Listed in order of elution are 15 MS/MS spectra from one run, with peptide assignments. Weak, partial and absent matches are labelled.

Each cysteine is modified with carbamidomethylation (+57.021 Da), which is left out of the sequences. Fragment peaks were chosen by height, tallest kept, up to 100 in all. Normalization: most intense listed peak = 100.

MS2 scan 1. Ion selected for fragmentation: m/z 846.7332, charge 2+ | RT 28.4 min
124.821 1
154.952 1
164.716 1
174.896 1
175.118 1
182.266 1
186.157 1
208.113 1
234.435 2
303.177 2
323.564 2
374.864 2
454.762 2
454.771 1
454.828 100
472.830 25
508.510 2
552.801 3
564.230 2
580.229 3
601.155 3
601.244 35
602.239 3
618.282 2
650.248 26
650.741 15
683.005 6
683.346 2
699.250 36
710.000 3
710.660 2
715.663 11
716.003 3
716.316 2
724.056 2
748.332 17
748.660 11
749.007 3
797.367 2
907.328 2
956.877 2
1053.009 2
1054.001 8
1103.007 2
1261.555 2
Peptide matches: unidentified

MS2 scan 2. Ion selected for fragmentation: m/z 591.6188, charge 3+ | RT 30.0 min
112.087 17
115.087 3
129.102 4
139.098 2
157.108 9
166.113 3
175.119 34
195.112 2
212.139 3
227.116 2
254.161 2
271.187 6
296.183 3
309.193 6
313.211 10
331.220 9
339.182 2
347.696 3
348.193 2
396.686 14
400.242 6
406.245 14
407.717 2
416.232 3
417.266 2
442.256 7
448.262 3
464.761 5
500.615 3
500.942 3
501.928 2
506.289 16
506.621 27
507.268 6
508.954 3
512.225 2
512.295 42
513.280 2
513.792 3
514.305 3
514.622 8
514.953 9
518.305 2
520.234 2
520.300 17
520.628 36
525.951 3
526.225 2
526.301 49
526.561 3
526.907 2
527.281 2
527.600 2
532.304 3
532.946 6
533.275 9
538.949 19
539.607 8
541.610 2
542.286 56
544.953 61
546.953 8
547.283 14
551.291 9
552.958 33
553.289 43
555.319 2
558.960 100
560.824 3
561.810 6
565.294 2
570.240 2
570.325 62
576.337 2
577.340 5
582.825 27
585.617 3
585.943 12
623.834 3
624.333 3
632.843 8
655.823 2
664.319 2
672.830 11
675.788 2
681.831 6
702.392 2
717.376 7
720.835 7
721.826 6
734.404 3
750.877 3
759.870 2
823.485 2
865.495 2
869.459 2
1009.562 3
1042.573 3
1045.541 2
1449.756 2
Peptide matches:
  RFTQNS[+79.9663]QLYSHRR, 30%
  anything else, 70%
Assigned peaks: y1+ (175.119) | y2+ (331.220) | y2++ (166.113) | y4+ (555.319) | y6++ (416.232) | b4+ (533.275) | b11++ (721.826) | y1-H2O+ (157.108) | y2-H2O+ (313.211) | y6-NH3++ (407.717) | y12-H3PO4++ (759.870) | b11-H3PO4++ (672.830) | b12-H3PO4++ (750.877) | precursor-H3PO4+++ (558.960) | precursor-H2O+++ (585.617) | precursor-NH3+++ (585.943) | imm(R-NH3) (112.087)

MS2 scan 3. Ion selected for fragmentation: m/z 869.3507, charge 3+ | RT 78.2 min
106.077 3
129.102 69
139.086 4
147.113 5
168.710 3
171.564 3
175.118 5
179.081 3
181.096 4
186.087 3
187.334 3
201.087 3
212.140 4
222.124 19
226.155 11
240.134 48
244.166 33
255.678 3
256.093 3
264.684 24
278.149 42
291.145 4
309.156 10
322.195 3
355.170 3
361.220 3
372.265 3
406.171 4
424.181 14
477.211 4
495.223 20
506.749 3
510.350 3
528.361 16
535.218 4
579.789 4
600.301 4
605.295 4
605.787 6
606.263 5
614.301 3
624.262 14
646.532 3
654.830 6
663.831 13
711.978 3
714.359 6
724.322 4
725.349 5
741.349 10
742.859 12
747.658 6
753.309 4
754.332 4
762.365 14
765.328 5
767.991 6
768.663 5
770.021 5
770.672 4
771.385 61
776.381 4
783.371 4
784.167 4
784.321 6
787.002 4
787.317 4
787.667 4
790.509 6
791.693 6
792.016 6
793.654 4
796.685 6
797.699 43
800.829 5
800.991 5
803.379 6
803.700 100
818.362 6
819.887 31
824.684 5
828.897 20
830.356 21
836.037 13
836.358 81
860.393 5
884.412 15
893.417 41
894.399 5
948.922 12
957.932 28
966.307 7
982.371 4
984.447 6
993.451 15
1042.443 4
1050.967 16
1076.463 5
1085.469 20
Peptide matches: not identified

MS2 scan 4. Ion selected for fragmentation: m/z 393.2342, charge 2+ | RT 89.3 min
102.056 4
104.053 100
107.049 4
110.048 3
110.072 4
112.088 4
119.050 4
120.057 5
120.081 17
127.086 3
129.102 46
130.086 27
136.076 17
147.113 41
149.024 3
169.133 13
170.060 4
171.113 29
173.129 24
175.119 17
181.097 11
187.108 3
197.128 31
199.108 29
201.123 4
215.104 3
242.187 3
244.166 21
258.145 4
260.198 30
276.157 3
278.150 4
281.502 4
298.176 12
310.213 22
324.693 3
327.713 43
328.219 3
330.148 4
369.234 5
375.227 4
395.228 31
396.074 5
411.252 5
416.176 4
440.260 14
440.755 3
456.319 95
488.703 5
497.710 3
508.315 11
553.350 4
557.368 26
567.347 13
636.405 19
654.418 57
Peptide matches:
  MPTPVIK, 90%
Assigned peaks: y1+ (147.113) | y2+ (260.198) | y4+ (456.319) | y5+ (557.368) | y6+ (654.418) | y6++ (327.713) | b3+ (330.148) | y1-H2O+ (129.102) | y1-NH3+ (130.086) | y2-H2O+ (242.187) | y6-H2O+ (636.405) | int(PV-CO) (169.133) | int(PT-CO) (171.113) | int(PT-H2O) (181.097) | int(PV) (197.128) | int(PT) (199.108) | int(TPV) (298.176) | int(PVI) (310.213) | int(PTPV) (395.228) | int(PTPVI) (508.315) | imm(M) (104.053)

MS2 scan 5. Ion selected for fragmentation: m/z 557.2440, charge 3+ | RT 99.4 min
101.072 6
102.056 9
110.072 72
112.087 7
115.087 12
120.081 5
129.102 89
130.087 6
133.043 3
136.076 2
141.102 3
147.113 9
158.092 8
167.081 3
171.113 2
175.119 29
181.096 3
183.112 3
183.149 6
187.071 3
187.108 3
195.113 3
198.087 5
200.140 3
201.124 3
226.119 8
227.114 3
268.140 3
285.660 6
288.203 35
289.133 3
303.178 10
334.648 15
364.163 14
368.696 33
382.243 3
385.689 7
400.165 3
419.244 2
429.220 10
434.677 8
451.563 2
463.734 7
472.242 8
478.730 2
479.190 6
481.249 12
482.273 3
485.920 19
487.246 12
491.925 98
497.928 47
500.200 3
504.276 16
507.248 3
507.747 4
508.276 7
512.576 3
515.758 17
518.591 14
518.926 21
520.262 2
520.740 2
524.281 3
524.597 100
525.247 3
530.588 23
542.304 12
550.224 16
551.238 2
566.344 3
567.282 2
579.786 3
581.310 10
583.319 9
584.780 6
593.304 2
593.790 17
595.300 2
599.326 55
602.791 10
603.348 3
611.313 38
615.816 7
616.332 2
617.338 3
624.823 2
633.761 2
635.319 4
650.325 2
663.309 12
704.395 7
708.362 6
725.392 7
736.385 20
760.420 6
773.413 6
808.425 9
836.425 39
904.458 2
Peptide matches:
  S[+79.9663]RSTRMS[+79.9663]TVSELR, 70%
  SRS[+79.9663]TRMS[+79.9663]TVSELR, 20%
  anything else, 10%
Assigned peaks, taking the likeliest candidate: y1+ (175.119) | y2+ (288.203) | y4+ (504.276) | y5+ (603.348) | y6+ (704.395) | b5++ (334.648) | b6++ (400.165) | y1-NH3+ (158.092) | y7-H3PO4+ (773.413) | y8-H3PO4+ (904.458) | y10-H3PO4++ (581.310) | y11-H3PO4++ (624.823) | b5-H3PO4++ (285.660) | b7-H3PO4++ (434.677) | precursor-H2O+++ (551.238) | imm(E) (102.056) | imm(R-NH3) (112.087)

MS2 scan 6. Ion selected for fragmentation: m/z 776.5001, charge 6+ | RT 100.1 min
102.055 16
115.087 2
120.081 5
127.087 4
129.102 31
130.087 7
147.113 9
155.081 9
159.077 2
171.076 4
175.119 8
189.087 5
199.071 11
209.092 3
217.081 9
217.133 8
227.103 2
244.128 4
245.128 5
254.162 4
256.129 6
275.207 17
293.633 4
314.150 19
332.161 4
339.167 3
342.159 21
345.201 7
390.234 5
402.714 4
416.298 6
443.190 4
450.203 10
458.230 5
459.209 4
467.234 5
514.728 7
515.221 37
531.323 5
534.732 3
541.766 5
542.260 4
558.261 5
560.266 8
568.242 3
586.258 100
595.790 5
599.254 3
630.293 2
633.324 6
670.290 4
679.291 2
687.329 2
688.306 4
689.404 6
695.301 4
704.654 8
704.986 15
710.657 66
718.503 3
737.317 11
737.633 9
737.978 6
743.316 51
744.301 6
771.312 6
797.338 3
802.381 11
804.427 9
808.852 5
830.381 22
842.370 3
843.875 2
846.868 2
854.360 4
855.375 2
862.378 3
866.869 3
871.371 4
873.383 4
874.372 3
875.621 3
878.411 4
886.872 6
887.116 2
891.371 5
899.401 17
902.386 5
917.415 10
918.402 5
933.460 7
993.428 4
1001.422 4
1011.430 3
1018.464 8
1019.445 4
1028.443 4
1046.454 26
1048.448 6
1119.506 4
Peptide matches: no confident match

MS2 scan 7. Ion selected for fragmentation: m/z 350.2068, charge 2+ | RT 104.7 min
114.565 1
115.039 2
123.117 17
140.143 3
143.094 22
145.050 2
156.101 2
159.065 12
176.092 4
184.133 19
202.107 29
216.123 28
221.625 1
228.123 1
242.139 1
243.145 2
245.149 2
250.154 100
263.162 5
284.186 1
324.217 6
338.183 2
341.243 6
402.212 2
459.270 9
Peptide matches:
  KASPPTV, 55%
  anything else, 45%
Assigned peaks: no ion series assigned

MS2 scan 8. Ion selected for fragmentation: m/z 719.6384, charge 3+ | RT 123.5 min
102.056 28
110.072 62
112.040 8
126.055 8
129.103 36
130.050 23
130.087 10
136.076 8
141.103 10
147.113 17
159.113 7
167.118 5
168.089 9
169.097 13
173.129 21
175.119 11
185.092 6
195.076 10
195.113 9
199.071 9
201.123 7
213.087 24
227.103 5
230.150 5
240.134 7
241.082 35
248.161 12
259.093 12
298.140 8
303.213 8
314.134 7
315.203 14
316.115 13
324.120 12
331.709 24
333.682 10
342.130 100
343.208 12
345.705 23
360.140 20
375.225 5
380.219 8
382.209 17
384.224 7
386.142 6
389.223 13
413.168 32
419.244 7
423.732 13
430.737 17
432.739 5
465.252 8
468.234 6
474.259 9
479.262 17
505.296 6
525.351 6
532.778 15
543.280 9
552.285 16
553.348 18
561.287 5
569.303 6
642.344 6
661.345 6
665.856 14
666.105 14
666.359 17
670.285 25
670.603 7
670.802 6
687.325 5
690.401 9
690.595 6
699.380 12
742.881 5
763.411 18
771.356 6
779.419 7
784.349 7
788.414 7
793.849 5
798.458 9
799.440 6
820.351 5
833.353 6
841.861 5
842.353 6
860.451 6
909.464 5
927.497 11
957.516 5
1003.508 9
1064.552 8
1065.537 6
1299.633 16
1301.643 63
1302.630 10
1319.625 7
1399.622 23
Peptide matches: unknown

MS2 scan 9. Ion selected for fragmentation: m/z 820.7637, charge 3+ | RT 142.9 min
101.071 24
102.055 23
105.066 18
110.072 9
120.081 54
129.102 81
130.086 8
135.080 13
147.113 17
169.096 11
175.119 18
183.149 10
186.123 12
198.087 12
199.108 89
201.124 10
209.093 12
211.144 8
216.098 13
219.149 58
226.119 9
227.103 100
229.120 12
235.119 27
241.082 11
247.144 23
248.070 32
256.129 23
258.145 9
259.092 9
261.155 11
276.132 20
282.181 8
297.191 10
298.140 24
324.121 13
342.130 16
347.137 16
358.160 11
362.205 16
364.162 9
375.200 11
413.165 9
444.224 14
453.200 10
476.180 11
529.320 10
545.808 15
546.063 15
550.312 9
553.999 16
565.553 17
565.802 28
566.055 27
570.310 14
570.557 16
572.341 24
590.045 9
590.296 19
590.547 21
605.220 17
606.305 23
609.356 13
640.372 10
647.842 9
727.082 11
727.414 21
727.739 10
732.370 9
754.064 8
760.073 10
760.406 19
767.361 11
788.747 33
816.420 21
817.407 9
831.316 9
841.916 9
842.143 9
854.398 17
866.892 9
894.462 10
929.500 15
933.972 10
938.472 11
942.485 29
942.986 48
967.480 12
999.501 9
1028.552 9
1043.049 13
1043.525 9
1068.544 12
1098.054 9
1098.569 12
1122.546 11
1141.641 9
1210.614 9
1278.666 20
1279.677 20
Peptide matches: not identified

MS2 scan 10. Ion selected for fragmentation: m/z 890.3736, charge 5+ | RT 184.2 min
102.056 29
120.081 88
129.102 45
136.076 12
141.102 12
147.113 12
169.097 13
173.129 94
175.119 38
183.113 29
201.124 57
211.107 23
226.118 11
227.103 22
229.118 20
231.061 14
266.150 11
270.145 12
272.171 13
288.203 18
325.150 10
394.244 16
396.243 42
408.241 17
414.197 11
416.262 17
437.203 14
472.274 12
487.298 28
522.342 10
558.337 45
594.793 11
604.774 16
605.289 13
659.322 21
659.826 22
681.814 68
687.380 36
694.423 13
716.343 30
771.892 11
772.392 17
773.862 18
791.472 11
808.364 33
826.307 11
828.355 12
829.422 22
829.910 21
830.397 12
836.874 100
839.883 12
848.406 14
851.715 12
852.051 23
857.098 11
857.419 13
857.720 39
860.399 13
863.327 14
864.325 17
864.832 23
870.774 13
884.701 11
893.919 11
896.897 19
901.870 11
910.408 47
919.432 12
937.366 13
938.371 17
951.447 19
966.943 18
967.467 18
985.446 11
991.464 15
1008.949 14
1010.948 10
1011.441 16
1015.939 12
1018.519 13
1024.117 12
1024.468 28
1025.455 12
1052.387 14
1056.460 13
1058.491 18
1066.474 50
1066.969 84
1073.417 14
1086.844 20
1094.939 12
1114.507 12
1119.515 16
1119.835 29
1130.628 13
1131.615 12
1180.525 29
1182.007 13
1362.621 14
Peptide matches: not identified

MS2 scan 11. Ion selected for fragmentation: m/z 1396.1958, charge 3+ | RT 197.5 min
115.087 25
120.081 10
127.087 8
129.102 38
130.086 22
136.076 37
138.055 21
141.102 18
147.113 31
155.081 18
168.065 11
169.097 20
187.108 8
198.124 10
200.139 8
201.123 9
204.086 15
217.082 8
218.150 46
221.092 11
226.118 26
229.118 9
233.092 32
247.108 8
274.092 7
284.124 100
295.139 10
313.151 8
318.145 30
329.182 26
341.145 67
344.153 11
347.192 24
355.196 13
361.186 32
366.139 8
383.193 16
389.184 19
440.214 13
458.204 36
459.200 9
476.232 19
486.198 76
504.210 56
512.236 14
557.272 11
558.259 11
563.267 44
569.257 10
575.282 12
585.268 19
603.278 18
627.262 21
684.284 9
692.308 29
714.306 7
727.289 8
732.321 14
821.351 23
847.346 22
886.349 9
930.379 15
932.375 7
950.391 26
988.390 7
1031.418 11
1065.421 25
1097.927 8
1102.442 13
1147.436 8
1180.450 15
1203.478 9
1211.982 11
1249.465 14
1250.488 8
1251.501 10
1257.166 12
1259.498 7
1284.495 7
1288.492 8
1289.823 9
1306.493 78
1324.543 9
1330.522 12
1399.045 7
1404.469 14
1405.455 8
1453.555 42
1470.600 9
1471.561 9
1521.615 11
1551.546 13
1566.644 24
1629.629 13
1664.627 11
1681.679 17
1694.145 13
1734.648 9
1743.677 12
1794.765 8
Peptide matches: no reliable match

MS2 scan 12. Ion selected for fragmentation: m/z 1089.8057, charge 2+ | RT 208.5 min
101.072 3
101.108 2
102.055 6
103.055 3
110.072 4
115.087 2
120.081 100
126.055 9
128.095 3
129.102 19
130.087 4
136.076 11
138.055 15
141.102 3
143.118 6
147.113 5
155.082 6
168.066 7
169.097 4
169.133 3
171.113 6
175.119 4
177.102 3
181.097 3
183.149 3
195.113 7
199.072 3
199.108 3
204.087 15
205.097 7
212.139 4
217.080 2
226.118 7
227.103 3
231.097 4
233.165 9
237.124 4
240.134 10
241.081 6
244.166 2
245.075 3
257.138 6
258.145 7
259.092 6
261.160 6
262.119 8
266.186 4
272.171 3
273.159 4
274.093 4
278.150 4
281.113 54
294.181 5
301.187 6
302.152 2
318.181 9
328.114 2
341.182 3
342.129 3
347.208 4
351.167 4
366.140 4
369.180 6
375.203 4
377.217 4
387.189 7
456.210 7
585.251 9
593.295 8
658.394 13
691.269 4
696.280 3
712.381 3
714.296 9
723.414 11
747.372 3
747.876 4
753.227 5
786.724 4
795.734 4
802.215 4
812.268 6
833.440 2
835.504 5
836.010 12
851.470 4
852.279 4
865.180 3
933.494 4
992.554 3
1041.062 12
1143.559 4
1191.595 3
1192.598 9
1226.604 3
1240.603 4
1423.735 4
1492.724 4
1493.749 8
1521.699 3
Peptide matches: unassigned

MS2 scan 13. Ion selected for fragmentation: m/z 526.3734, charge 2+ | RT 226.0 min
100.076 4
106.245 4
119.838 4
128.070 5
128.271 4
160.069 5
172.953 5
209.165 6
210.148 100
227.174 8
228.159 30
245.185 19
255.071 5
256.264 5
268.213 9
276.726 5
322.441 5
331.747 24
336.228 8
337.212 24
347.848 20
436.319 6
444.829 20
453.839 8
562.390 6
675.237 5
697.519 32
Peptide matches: no reliable match

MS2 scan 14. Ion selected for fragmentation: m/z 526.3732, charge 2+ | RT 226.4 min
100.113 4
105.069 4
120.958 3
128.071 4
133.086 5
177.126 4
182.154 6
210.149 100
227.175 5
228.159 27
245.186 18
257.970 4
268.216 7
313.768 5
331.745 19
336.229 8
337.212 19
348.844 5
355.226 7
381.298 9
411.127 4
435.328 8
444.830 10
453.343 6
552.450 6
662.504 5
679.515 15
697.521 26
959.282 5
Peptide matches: unassigned

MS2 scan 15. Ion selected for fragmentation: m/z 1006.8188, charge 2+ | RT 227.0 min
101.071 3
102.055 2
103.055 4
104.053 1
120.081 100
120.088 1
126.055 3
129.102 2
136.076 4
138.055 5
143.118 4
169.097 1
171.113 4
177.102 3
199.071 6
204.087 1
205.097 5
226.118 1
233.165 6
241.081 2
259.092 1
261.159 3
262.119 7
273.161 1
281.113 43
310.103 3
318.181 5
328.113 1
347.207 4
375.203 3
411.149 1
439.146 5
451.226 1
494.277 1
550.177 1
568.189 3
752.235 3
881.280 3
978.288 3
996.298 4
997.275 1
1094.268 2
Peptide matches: none found

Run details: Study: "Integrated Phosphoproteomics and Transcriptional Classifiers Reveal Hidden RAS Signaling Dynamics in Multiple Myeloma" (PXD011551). Taxonomy: Homo sapiens. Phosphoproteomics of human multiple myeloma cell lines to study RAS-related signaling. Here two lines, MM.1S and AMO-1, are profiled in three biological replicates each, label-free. Recorded for this sample: health: multiple myeloma; strain: MM.1S; extract: phosphopeptide enrichment (Fe3+-IMAC). Peptides were generated by digestion with trypsin. Instrument: Q Exactive Plus, HCD.